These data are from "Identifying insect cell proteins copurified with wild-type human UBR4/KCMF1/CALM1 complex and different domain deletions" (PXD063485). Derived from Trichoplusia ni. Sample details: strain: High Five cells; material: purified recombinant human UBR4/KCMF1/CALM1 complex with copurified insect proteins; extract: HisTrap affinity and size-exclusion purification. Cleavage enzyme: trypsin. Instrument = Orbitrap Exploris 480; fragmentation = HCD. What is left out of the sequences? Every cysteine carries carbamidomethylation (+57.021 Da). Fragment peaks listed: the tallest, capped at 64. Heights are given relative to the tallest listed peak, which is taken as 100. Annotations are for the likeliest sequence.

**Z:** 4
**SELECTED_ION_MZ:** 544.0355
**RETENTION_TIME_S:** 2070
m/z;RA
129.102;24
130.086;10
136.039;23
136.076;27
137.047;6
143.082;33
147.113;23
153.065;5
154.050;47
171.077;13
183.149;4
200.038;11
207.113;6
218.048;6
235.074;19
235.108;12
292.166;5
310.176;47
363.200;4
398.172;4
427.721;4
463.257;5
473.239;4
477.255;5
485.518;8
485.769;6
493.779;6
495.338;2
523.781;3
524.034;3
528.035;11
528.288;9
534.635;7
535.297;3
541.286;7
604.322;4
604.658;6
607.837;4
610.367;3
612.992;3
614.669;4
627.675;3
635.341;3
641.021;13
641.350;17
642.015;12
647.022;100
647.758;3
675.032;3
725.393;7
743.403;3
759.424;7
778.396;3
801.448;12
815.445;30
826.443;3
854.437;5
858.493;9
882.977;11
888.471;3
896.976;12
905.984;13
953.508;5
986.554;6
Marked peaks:
147.113: y1
310.176: y2
759.424: y6
858.493: y7
986.554: y8
493.779: y8^2
607.837: y10^2
614.669: y15^3
647.022: y16^3
485.518: y16^4
235.074: b2
129.102: y1-18
130.086: y1-17
292.166: y2-18
778.396: y13-17^2
171.077: b2-64
528.035: p-64^4
495.338: internal-PIRK
610.367: internal-PIRKD
725.393: internal-PIRKDD
136.076: immonium Y
485.769: y16^4+i
528.288: p-64^4+i
Candidate: SM[+15.9949]PIRKDDEVQVVRGHYK
Estimated confidence: 0.90
PTMs: oxidation on M2
Theoretical neutral mass: 2172.1110 Da
Protein: 60S ribosomal protein L26 (LOC113505833, A0A7E5WUF4)
Taxon: Trichoplusia ni
Residues whose order the peaks leave open: S1-M2, I4-D8, E9-V10, V13-H16